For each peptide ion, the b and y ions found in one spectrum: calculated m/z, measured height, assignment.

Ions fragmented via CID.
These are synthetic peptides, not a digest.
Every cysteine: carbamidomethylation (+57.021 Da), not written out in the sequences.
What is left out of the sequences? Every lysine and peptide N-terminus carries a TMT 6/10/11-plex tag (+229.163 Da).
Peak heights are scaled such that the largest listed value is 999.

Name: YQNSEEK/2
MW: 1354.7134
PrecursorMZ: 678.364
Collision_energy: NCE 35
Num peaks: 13
376.28 999 y1
393.23 571 b1
418.22 41 y5²⁺
505.32 816 y2
521.29 612 b2
634.36 836 y3
635.34 714 b3
721.39 530 y4
722.37 550 b4
835.44 652 y5
851.41 795 b5
963.49 591 y6
980.45 918 b6

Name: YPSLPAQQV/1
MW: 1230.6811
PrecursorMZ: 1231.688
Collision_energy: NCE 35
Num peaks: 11
393.23 180 b1
490.29 30 b2
542.29 420 y5
577.32 240 b3
655.38 90 y6
690.40 999 b4
787.46 40 b5
839.46 849 y8
858.49 200 b6
986.55 440 b7
1114.61 500 b8

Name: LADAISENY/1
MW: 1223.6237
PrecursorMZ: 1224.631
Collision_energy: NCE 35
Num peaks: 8
343.25 20 b1
414.29 100 b2
529.32 999 b3
600.36 579 b4
713.44 779 b5
800.47 280 b6
929.51 569 b7
1043.56 659 b8

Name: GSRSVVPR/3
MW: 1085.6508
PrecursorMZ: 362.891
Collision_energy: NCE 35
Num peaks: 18
136.59 45 y2²⁺
175.12 288 y1
186.12 15 y3²⁺
235.66 30 y4²⁺
265.67 681 b3²⁺
272.17 394 y2
279.17 45 y5²⁺
287.19 106 b1
309.18 182 b4²⁺
358.72 45 b5²⁺
371.24 318 y3
374.22 106 b2
400.74 166 y7²⁺
408.25 999 b6²⁺
456.78 272 b7²⁺
470.31 212 y4
557.34 272 y5
716.43 15 b5

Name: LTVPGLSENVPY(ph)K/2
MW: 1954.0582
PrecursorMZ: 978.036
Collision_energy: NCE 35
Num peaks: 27
343.25 120 b1
376.28 110 y1
444.30 250 b2
543.37 500 b3
619.31 40 y2
640.42 10 b4
658.33 20 y9²⁺
697.44 100 b5
706.85 70 y10²⁺
716.36 999 y3
756.39 40 y11²⁺
810.53 130 b6
815.43 150 y4
897.56 80 b7
929.47 619 y5
1026.60 90 b8
1058.51 20 y6
1140.65 180 b9
1145.54 140 y7
1239.71 529 b10
1258.63 40 y8
1315.65 140 y9
1336.77 10 b11
1412.70 669 y10
1511.77 30 y11
1579.80 20 b12
1612.82 60 y12

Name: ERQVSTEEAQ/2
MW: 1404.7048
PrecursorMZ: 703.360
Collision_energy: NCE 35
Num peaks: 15
359.21 30 b1
415.24 20 b5²⁺
465.76 40 b6²⁺
515.31 20 b2
530.29 290 b7²⁺
594.81 999 b8²⁺
630.33 919 b9²⁺
643.37 20 b3
742.44 60 b4
829.47 20 b5
930.52 20 b6
1047.51 30 y9
1059.56 60 b7
1188.61 60 b8
1259.64 60 b9

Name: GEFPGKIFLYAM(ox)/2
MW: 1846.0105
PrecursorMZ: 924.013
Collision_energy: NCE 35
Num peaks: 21
400.15 20 y3
416.23 110 b2
513.24 20 y4
537.82 80 b6²⁺
563.30 120 b3
565.83 40 y7²⁺
594.36 90 b7²⁺
660.31 50 y5
667.90 290 b8²⁺
717.38 20 b5
724.44 599 b9²⁺
773.39 20 y6
805.97 939 b10²⁺
841.49 999 b11²⁺
1074.63 30 b6
1130.65 10 y7
1187.67 70 y8
1284.72 90 y9
1334.79 40 b8
1431.79 40 y10
1447.87 50 b9

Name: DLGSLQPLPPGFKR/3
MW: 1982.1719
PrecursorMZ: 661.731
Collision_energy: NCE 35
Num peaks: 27
340.23 10 y3²⁺
345.20 120 b1
368.74 30 y4²⁺
417.26 40 y5²⁺
458.28 110 b2
465.79 569 y6²⁺
515.30 90 b3
522.33 20 y7²⁺
532.38 20 y2
570.86 400 y8²⁺
602.33 440 b4
634.89 60 y9²⁺
679.45 20 y3
691.43 30 y10²⁺
715.42 260 b5
734.95 50 y11²⁺
736.47 70 y4
763.46 140 y12²⁺
820.00 300 y13²⁺
833.52 220 y5
843.48 829 b6
905.04 120 b13²⁺
930.57 999 y6
940.53 30 b7
1043.66 40 y7
1053.61 200 b8
1140.71 220 y8

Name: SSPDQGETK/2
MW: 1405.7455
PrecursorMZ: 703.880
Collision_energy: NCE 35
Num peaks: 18
317.20 90 b1
376.28 250 y1
404.23 140 b2
477.32 260 y2
501.29 10 b3
502.27 10 y7²⁺
545.78 10 y8²⁺
606.37 40 y3
616.31 999 b4
663.39 160 y4
744.37 80 b5
791.45 619 y5
801.39 40 b6
906.47 70 y6
930.44 200 b7
1003.53 320 y7
1031.48 40 b8
1090.56 180 y8

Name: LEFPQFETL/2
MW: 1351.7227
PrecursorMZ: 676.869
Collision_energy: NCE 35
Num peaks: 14
233.15 371 y2
343.25 143 b1
362.19 114 y3
472.30 143 b2
509.26 228 y4
619.37 970 b3
637.32 86 y5
716.42 57 b4
734.37 571 y6
844.48 571 b5
881.44 114 y7
991.55 371 b6
1010.48 29 y8
1120.59 999 b7

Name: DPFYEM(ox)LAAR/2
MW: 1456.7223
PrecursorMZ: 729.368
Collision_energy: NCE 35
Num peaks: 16
317.19 40 y3
345.20 999 b1
430.28 30 y4
557.27 50 y9²⁺
577.31 140 y5
589.32 80 b3
706.36 80 y6
752.38 90 b4
869.42 50 y7
881.42 230 b5
1016.49 30 y8
1028.46 70 b6
1113.54 869 y9
1141.54 30 b7
1212.58 60 b8
1283.62 70 b9

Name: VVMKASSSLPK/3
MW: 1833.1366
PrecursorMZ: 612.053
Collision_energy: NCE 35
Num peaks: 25
188.64 10 y1²⁺
329.24 170 b1
376.28 100 y1
428.31 100 b2
458.81 230 b4²⁺
473.33 999 y2
494.32 250 b5²⁺
537.84 210 b6²⁺
559.35 90 b3
581.36 250 b7²⁺
586.41 110 y3
624.87 340 b8²⁺
638.41 80 y8²⁺
673.44 180 y4
681.41 769 b9²⁺
703.93 160 y9²⁺
729.94 20 b10²⁺
753.46 699 y10²⁺
760.48 150 y5
847.51 130 y6
918.55 100 y7
987.64 10 b5
1074.67 10 b6
1248.74 20 b8
1361.82 50 b9

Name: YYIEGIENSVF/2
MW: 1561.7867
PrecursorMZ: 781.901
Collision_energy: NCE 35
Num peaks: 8
595.27 250 y5
669.38 250 b3
708.36 874 y6
765.38 125 y7
798.42 125 b4
894.42 125 y8
968.53 999 b6
1097.57 250 b7

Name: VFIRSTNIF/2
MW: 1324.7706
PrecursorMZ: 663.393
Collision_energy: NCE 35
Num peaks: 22
279.17 24 y2
329.24 193 b1
373.25 84 b4²⁺
393.21 24 y3
416.77 48 b5²⁺
425.74 48 y7²⁺
467.29 60 b6²⁺
476.31 253 b2
494.26 24 y4
499.28 24 y8²⁺
524.31 638 b7²⁺
580.85 759 b8²⁺
581.29 457 y5
589.39 999 b3
737.39 60 y6
745.49 48 b4
832.52 24 b5
850.48 108 y7
933.57 36 b6
997.55 493 y8
1047.61 108 b7
1160.70 12 b8